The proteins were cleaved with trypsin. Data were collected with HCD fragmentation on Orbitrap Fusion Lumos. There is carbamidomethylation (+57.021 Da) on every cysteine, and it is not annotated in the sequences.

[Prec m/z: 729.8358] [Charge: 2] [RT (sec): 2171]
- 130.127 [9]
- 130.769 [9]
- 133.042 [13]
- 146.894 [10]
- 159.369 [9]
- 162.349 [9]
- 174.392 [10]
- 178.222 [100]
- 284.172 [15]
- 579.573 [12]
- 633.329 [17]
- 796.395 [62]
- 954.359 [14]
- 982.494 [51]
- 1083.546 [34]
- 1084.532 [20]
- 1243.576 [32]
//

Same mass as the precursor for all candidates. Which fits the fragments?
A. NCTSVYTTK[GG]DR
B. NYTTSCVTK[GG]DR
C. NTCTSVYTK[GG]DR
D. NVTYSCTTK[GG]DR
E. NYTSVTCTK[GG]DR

C. Matched fragment ions of the b and y series: 2 for A, 1 for B, 5 for C, 1 for D and 1 for E.

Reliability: almost certain
Peak annotations: Imm-C(cam) (133.04) | y4 (633.33) | y5 (796.40) | y7 (982.49) | y8 (1083.55) | y9 (1243.58)